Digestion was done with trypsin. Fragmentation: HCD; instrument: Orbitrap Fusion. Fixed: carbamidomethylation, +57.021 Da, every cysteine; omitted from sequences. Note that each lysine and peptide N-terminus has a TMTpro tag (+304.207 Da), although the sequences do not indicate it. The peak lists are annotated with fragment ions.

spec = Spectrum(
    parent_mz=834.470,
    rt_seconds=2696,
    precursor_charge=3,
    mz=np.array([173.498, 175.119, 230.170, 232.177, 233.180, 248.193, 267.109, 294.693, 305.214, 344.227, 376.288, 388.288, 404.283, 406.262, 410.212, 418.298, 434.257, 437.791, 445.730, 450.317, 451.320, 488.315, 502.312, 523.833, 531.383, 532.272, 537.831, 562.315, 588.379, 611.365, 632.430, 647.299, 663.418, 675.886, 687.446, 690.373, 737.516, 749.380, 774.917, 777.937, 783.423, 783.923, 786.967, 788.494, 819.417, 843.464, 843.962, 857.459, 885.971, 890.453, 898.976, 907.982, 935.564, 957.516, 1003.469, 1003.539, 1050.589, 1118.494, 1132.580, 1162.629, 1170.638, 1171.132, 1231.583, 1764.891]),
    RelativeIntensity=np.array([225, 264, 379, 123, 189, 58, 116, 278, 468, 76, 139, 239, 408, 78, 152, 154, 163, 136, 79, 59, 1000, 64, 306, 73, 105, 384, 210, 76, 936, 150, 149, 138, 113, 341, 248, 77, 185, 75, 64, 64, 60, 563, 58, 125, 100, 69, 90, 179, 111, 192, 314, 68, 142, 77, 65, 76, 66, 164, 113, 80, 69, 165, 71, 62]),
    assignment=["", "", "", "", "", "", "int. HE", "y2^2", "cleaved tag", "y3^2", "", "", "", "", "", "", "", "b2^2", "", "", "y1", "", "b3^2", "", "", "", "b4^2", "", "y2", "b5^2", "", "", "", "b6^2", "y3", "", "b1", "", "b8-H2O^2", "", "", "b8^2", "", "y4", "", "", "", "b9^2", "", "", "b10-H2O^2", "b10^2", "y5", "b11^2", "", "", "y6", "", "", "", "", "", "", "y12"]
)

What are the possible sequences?
KHEAFETDFTVHK (high)